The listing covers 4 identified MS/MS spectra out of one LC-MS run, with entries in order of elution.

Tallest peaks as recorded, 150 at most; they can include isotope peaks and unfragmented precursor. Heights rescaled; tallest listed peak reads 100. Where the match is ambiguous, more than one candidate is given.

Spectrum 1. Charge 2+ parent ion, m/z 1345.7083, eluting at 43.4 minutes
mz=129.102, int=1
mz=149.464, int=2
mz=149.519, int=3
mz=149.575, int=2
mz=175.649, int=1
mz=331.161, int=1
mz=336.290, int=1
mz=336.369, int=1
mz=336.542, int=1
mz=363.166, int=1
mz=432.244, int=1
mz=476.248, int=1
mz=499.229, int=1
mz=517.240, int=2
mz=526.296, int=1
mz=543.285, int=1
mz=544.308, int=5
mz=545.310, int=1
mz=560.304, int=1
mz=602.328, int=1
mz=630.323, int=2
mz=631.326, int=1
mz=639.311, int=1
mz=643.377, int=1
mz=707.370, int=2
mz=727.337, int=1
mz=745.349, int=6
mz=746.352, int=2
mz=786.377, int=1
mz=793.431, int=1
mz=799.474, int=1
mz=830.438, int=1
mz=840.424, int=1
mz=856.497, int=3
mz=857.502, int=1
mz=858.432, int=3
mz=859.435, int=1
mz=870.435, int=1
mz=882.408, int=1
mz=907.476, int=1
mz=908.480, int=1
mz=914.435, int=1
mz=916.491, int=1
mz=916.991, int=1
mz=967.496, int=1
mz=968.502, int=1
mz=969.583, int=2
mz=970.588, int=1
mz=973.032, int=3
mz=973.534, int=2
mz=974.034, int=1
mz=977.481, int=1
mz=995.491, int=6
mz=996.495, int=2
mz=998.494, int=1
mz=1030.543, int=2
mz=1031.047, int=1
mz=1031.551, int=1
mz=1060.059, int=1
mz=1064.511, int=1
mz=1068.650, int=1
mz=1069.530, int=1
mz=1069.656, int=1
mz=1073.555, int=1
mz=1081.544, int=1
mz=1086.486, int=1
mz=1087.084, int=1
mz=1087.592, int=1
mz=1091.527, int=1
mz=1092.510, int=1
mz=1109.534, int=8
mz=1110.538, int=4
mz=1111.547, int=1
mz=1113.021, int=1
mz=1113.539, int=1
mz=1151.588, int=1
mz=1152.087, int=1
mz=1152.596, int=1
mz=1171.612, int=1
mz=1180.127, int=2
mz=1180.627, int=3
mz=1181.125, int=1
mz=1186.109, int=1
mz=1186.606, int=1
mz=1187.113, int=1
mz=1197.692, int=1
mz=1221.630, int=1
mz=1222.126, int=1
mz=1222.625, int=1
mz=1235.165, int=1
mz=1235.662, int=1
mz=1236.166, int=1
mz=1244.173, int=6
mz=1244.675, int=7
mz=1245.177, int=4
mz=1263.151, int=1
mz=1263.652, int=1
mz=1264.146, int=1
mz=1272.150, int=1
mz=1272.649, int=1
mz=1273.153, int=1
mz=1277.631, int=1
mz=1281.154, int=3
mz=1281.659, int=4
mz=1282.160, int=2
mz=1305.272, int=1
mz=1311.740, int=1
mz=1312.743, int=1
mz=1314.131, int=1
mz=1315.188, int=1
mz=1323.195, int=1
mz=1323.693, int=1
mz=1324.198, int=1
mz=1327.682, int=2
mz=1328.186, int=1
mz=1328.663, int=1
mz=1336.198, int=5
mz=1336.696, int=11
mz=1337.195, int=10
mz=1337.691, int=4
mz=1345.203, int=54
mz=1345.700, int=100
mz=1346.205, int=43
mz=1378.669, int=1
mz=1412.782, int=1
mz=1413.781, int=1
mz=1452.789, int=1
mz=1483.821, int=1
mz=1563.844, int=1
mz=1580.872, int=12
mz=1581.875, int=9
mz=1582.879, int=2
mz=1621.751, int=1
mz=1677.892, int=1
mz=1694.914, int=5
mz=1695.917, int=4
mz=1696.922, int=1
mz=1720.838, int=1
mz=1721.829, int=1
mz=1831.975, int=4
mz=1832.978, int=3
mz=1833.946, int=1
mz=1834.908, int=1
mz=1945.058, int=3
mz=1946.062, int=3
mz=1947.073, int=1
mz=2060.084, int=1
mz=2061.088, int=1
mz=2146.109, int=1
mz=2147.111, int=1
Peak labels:
1345.700 → precursor^2+i
1345.203 → precursor^2
1346.205 → precursor^2+2i
1580.872 → y15
1336.696 → precursor-NH3^2
1337.195 → precursor-NH3^2+i
1581.875 → y15+i
1109.534 → b9
1244.675 → y22^2+i
1244.173 → y22^2
745.349 → b6
995.491 → b8
1694.914 → y16
544.308 → y5
1336.198 → precursor-H2O^2
1831.975 → y17
1110.538 → b9+i
1695.917 → y16+i
1337.691 → precursor-NH3^2+2i
1245.177 → y22^2+2i
1832.978 → y17+i
856.497 → y8
858.432 → b7
1180.627 → y21^2+i
1945.058 → y18
1946.062 → y18+i
973.032 → y18^2
973.534 → y18^2+i
630.323 → b5
1180.127 → y21^2
996.495 → b8+i
517.240 → b4
1582.879 → y15+2i
746.352 → b6+i
1030.543 → y19^2
969.583 → y9
1087.592 → y20^2+i
1272.649 → b23^2+i
129.102 → y1-H2O
1222.126 → b22^2+i
1031.047 → y19^2+i
1092.510 → b9-NH3
1221.630 → b22^2
2060.084 → y19
967.496 → a8
1087.084 → y20^2
1235.662 → y22-NH3^2
1412.782 → y13
2061.088 → y19+i
1068.650 → y10
857.502 → y8+i
974.034 → y18^2+2i
1272.150 → b23^2
859.435 → b7+i
2146.109 → b19
545.310 → y5+i
1186.606 → b21^2+i
2147.111 → b19+i
1236.166 → y22-NH3^2+i
1311.740 → y12
1186.109 → b21^2
643.377 → y6
916.491 → y17^2
907.476 → y17-H2O^2
1181.125 → y21^2+2i
1111.547 → b9+2i
331.161 → b3
1273.153 → b23^2+2i
1222.625 → b22^2+2i
1696.922 → y16+2i
727.337 → b6-H2O
1563.844 → y15-NH3
1947.073 → y18+2i
1677.892 → y16-NH3
830.438 → a7
499.229 → b4-H2O
1312.743 → y12+i
916.991 → y17^2+i
1197.692 → y11
1413.781 → y13+i
1073.555 → b19^2
1621.751 → b14
1720.838 → b15
1277.631 → b11
1264.146 → b23-H2O^2+2i
970.588 → y9+i
1171.612 → y21-NH3^2
1091.527 → b9-H2O
1235.165 → y22-H2O^2
631.326 → b5+i
1263.652 → b23-H2O^2+i
1069.656 → y10+i
1483.821 → y14
968.502 → a8+i
977.481 → b8-H2O
526.296 → y5-H2O
602.328 → a5
1721.829 → b15+i
1031.551 → y19^2+2i
799.474 → y7
1081.544 → a9
1187.113 → b21^2+2i
840.424 → b7-H2O
1263.151 → b23-H2O^2
1378.669 → b12
Plausible peptides:
#1 SDKWIDIHNPATNEVIGRVPQATK selected as M+1 | 0.99
Calculated monoisotopic mass: 2688.3984 Da; Protein: Methylmalonate-semialdehyde/malonate-semialdehyde dehydrogenase [acylating], mitochondrial (ALDH6A1, Q02252); Position in protein: 53-76; Precursor neutral mass: 2689.402 Da (M+1 peak)

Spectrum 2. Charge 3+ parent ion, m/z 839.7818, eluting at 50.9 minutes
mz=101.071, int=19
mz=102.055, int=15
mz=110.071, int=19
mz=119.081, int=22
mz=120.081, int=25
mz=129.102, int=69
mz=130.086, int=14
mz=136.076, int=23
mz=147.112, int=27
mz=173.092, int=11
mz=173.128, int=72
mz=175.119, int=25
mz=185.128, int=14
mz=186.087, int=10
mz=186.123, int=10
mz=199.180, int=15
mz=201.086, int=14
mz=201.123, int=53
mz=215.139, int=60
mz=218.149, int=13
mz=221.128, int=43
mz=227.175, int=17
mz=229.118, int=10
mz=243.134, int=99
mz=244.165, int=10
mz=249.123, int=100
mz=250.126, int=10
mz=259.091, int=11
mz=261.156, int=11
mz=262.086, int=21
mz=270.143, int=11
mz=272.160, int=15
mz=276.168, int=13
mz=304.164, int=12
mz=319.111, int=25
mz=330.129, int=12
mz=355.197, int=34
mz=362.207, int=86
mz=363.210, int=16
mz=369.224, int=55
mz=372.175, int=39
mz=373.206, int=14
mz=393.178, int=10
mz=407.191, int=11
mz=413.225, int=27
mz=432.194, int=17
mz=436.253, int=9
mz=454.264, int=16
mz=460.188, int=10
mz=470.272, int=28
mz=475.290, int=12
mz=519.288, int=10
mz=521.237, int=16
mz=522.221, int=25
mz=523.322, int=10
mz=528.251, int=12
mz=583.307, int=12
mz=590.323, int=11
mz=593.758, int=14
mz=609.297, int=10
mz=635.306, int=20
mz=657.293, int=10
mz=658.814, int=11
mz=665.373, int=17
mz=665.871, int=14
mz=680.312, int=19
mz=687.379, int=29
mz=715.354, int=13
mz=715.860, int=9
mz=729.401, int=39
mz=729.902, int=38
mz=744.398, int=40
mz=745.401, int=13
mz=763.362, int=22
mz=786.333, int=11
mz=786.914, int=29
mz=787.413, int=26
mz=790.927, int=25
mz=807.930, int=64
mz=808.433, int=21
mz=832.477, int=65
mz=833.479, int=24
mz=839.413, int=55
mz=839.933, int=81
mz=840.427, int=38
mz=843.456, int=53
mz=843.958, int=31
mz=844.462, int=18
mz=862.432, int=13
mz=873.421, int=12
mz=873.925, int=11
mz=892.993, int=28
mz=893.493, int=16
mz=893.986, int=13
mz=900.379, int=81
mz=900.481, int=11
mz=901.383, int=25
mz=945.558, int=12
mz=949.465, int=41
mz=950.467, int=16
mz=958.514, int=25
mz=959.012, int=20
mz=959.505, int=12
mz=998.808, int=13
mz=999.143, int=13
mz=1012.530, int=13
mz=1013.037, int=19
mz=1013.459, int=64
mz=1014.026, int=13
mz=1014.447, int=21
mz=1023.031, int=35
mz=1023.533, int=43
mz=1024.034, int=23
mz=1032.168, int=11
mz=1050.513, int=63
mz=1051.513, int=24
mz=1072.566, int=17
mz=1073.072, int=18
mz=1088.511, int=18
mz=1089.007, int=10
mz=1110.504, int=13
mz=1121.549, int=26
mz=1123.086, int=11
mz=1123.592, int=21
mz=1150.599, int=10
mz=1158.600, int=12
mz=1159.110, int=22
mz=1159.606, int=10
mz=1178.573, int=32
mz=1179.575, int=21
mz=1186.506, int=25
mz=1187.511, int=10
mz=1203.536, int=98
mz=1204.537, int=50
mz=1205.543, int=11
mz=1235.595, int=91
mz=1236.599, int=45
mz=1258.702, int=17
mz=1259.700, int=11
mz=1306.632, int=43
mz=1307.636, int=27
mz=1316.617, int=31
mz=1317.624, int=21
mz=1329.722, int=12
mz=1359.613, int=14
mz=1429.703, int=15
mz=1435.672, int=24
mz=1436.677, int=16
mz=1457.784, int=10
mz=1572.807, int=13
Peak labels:
173.128 → a2
832.477 → y7
369.224 → y3
201.123 → b2
843.456 → y16^2
1023.533 → y19^2+i
729.401 → y14^2
729.902 → y14^2+i
1023.031 → y19^2
355.197 → b4-H2O
843.958 → y16^2+i
786.914 → y15^2
470.272 → y4
892.993 → y17^2
787.413 → y15^2+i
958.514 → y18^2
175.119 → y1
833.479 → y7+i
1024.034 → y19^2+2i
1159.110 → y22^2+i
1123.592 → b22^2+i
959.012 → y18^2+i
101.071 → imm(Q)
110.071 → imm(H)
1073.072 → y20^2+i
844.462 → y16^2+2i
1258.702 → y11
1072.566 → y20^2
665.373 → y12^2
893.493 → y17^2+i
454.264 → b5-H2O
272.160 → b3
102.055 → imm(E)
373.206 → b4
665.871 → y12^2+i
1572.807 → y15
1014.026 → y19-H2O^2
583.307 → b6-H2O
1329.722 → y12
959.505 → y18^2+2i
945.558 → y8
1158.600 → y22^2
1259.700 → y11+i
1123.086 → b22^2
244.165 → a3
1159.606 → y22^2+2i
1457.784 → y14
Plausible peptides:
#1 SIATVEMVIDGAAGQQLPHKTPPR selected as M+1 | 0.99
Calculated monoisotopic mass: 2515.3217 Da; Protein: Titin (TTN, Q8WZ42); Position in protein: 233-256; Precursor neutral mass: 2516.324 Da (M+1 peak)

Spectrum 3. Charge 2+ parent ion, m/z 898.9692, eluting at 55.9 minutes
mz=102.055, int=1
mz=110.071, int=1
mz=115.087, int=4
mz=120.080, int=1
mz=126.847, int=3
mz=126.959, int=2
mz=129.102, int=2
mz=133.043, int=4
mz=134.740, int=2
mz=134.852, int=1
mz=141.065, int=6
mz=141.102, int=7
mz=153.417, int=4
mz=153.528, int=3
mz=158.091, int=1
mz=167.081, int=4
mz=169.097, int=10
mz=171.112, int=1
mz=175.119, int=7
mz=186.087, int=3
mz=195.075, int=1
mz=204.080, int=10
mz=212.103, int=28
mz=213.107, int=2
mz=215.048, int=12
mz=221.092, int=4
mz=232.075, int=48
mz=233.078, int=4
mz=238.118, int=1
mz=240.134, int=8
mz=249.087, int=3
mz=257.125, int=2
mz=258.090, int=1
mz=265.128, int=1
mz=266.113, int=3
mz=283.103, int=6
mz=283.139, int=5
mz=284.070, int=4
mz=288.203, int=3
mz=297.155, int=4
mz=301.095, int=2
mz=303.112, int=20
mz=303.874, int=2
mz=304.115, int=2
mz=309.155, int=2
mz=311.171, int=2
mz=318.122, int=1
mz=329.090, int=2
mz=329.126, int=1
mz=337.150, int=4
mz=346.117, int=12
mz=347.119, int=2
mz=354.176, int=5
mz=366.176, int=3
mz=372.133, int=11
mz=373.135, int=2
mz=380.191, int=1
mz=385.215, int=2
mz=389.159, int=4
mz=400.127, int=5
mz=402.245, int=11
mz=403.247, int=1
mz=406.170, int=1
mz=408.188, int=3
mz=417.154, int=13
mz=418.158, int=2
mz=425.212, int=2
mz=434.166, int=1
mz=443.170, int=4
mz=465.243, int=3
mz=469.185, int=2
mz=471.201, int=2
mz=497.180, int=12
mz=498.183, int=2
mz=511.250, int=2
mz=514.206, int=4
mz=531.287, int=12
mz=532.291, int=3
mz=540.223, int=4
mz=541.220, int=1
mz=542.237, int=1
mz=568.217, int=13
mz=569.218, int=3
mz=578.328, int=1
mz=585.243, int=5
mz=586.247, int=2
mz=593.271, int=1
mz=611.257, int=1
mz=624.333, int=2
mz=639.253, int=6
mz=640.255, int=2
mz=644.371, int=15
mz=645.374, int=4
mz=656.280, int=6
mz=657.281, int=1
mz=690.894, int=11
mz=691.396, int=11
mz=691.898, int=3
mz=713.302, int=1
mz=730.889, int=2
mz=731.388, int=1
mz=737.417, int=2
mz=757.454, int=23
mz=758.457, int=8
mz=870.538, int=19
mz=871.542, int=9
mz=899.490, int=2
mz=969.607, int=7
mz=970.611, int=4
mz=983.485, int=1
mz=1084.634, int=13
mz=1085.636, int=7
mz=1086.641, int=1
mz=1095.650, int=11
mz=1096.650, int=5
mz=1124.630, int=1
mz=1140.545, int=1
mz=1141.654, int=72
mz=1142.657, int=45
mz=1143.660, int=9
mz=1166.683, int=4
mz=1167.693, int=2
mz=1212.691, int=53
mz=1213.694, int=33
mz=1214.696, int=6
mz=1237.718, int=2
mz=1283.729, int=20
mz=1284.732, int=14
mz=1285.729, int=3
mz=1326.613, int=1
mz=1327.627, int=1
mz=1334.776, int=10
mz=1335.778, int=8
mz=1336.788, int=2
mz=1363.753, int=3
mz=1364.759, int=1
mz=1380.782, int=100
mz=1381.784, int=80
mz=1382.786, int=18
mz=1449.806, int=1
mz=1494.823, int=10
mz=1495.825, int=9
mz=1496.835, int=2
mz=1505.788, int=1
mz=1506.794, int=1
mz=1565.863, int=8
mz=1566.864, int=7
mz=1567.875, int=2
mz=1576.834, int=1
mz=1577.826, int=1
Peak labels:
1380.782 → y13
1381.784 → y13+i
1141.654 → y10
1212.691 → y11
232.075 → b2
1142.657 → y10+i
1213.694 → y11+i
212.103 → internal-NP
757.454 → y6
1283.729 → y12
303.112 → b3
870.538 → y7
1382.786 → y13+2i
644.371 → y5
1284.732 → y12+i
417.154 → b4
568.217 → b6-NH3
1084.634 → y9
531.287 → y4
497.180 → b5-NH3
346.117 → internal-C(cam)AN
690.894 → y13^2
402.245 → y3
691.396 → y13^2+i
204.080 → a2
1494.823 → y14
169.097 → internal-PA
1495.825 → y14+i
1143.660 → y10+2i
871.542 → y7+i
1565.863 → y15
240.134 → internal-PAA
758.457 → y6+i
969.607 → y8
1085.636 → y9+i
175.119 → y1
1566.864 → y15+i
141.102 → internal-PA-CO
1214.696 → y11+2i
639.253 → b7-NH3
656.280 → b7
283.139 → internal-ANP
585.243 → b6
400.127 → b4-NH3
354.176 → internal-ANPA
389.159 → a4
645.374 → y5+i
297.155 → internal-PAAG
233.078 → b2+i
443.170 → internal-C(cam)ANP
514.206 → b5
970.611 → y8+i
133.043 → imm(C(cam))
186.087 → internal-AN
532.291 → y4+i
569.218 → b6-NH3+i
1285.729 → y12+2i
1363.753 → y13-NH3
691.898 → y13^2+2i
288.203 → y2
498.183 → b5-NH3+i
418.158 → b4+i
1496.835 → y14+2i
304.115 → b3+i
511.250 → internal-PAAGS(fo)V
1567.875 → y15+2i
213.107 → internal-NP+i
586.247 → b6+i
385.215 → y3-NH3
640.255 → b7-NH3+i
347.119 → internal-C(cam)AN+i
1124.630 → y10-NH3
657.281 → b7+i
403.247 → y3+i
1086.641 → y9+2i
102.055 → imm(E)
158.091 → y1-NH3
1364.759 → y13-NH3+i
713.302 → b8
Plausible peptides:
#1 AC(cam)ANPAAGS(fo)VILLENLR | 0.90
Calculated monoisotopic mass: 1795.9251 Da; Protein: Phosphoglycerate kinase 1 (PGK1, P00558); Position in protein: 107-123; Precursor neutral mass: 1795.924 Da

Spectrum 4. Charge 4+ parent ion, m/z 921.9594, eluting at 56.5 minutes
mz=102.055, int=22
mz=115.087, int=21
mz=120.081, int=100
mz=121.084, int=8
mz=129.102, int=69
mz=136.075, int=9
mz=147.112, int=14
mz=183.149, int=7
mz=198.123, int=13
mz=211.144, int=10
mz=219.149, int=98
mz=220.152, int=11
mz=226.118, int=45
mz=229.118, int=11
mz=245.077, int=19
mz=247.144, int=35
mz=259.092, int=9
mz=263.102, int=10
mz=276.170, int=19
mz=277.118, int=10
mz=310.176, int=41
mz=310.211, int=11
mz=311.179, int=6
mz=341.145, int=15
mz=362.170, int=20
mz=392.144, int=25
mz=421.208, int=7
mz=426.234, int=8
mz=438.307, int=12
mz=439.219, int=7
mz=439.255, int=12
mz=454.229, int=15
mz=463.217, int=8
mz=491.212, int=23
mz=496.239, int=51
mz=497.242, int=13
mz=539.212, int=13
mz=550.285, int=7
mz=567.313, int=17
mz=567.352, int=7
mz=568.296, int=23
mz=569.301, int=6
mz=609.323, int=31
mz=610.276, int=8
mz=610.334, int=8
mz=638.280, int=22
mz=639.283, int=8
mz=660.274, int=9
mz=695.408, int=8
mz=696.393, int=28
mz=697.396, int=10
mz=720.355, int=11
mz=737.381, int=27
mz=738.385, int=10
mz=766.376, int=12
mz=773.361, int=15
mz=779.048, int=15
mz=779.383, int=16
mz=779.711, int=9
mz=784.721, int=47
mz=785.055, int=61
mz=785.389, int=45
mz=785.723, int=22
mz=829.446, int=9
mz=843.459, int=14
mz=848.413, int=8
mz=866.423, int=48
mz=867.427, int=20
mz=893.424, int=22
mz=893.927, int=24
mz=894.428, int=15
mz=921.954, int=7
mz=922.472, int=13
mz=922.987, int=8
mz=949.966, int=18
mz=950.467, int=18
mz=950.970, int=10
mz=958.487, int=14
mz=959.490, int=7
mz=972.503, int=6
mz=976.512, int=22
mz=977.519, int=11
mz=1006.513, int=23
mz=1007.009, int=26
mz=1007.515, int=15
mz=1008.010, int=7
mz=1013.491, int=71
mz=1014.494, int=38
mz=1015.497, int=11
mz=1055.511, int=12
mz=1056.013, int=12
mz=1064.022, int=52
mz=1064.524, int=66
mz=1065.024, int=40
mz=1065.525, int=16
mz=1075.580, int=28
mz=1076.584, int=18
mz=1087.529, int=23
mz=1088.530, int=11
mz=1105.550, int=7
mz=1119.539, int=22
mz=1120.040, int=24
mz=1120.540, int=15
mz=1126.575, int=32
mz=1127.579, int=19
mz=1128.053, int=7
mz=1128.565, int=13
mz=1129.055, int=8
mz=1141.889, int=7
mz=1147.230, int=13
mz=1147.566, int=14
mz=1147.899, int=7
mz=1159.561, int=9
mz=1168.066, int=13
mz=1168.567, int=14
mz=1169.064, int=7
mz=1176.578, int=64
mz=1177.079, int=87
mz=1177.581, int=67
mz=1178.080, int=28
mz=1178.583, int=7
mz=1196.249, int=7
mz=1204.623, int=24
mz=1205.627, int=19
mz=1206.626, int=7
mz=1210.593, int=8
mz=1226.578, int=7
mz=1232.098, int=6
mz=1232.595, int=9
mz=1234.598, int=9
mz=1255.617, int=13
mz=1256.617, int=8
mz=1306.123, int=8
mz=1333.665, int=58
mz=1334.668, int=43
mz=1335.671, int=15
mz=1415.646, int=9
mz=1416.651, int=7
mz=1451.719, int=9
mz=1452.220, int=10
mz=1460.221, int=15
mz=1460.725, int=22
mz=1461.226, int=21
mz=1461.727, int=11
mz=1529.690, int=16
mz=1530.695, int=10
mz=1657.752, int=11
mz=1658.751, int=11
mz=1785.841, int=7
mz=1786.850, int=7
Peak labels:
120.081 → imm(F)
219.149 → a2
1177.079 → y19^2+i
1013.491 → y8
129.102 → y1-H2O
1177.581 → y19^2+2i
1064.524 → y17^2+i
1176.578 → y19^2
785.055 → y19^3+i
1333.665 → b11
1064.022 → y17^2
496.239 → y4
866.423 → y7
784.721 → y19^3
226.118 → internal-PQ
785.389 → y19^3+2i
1334.668 → b11+i
310.176 → y2
1065.024 → y17^2+2i
1014.494 → y8+i
247.144 → b2
1126.575 → y9
609.323 → y5
1075.580 → b9
1178.080 → y19^2+3i
737.381 → y6
1007.009 → y16^2+i
392.144 → internal-FDE
1204.623 → b10
893.927 → y14^2+i
1120.040 → y18-NH3^2+i
568.296 → internal-PLVEE
491.212 → b4
1006.513 → y16^2
1460.725 → y24^2+i
976.512 → b8
893.424 → y14^2
638.280 → b5
1119.539 → y18-NH3^2
102.055 → imm(E)
785.723 → y19^3+3i
1461.226 → y24^2+2i
867.427 → y7+i
362.170 → b3
245.077 → internal-DE
276.170 → internal-FK
1205.627 → b10+i
1127.579 → y9+i
950.467 → y15^2+i
1076.584 → b9+i
949.966 → y15^2
567.313 → internal-PQN(deam)LI
1529.690 → y12
1065.525 → y17^2+3i
341.145 → internal-PQN(deam)
1335.671 → b11+2i
1460.221 → y24^2
894.428 → y14^2+2i
1120.540 → y18-NH3^2+2i
454.229 → internal-PQN(deam)L
1007.515 → y16^2+2i
1168.567 → y19-NH3^2+i
147.112 → y1
1255.617 → y10
198.123 → internal-PQ-CO
497.242 → y4+i
539.212 → internal-FDEF
1168.066 → y19-NH3^2
1056.013 → y17-NH3^2+i
438.307 → internal-KPLV
766.376 → b6
1055.511 → y17-NH3^2
439.255 → internal-PLVE
720.355 → y6-NH3
1461.727 → y24^2+3i
310.211 → internal-PLV
1015.497 → y8+2i
977.519 → b8+i
1657.752 → y13
229.118 → internal-VE
1658.751 → y13+i
220.152 → a2+i
211.144 → internal-PL
1530.695 → y12+i
950.970 → y15^2+2i
738.385 → a6
277.118 → internal-EF
263.102 → internal-FD
1415.646 → y11
136.075 → imm(Y)
259.092 → internal-EE
1232.595 → y20-H2O^2+i
639.283 → b5+i
848.413 → y7-H2O
121.084 → imm(F)+i
463.217 → a4
695.408 → internal-PQN(deam)LIK
1256.617 → y10+i
1128.053 → y18^2
183.149 → internal-PL-CO
1785.841 → y14
1786.850 → y14+i
1416.651 → y11+i
1206.626 → b10+2i
1169.064 → y19-NH3^2+2i
439.219 → y3
921.954 → precursor^4
1008.010 → y16^2+3i
421.208 → y3-H2O
569.301 → internal-PLVEE+i
311.179 → y2+i
1232.098 → y20-H2O^2
Plausible peptides:
#1 VFDEFKPLVEEPQN(deam)LIKQNC(cam)ELFEQLGEYK | 0.95
Calculated monoisotopic mass: 3683.8069 Da; Protein: Albumin (ALB, P02768); Position in protein: 397-426; Precursor neutral mass: 3683.808 Da

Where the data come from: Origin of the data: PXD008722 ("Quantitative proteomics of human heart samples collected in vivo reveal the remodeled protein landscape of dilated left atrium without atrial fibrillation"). The material is from Homo sapiens. Conditions of this sample: material: right atrium biopsy; clinical group: mitral valve regurgitation; fraction: 3. Proteins were proteolysed with trypsin. Data were collected with HCD fragmentation on Q Exactive.